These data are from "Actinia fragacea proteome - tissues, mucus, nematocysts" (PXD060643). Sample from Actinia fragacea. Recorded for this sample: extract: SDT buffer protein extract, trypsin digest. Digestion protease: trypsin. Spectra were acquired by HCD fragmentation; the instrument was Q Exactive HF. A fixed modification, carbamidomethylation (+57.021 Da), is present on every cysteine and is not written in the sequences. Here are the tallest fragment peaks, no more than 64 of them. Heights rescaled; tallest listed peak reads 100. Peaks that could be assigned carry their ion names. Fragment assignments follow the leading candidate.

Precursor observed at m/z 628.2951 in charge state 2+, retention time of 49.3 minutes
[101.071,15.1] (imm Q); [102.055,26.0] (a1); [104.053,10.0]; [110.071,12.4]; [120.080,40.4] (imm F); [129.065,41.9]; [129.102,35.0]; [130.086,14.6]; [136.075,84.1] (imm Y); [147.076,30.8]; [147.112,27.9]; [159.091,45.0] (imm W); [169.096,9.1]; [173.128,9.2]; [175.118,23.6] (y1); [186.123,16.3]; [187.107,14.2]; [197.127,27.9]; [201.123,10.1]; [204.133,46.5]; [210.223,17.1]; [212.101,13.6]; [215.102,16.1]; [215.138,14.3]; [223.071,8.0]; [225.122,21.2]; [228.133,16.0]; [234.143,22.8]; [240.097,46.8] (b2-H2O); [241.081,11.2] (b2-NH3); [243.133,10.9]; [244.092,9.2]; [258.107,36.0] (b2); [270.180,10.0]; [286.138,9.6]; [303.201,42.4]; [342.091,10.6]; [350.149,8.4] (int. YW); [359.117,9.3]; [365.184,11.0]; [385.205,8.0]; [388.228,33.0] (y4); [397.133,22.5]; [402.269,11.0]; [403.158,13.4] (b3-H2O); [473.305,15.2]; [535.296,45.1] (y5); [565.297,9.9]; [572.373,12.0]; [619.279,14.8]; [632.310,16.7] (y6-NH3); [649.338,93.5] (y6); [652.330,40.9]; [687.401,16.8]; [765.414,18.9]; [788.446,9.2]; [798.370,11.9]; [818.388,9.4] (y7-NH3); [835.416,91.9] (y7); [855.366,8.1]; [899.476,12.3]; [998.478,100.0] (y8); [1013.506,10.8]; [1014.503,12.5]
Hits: {"EQYWNFGGVR": "99%"}
Molecular formula: C58H78N16O16
Calculated monoisotopic mass: 1254.5782 Da
Precursor error: -2.0 ppm
Intensity explained: 49%
Termini: one end was not made by the enzyme
Order not shown by the fragments: E1-Q2, G7-V9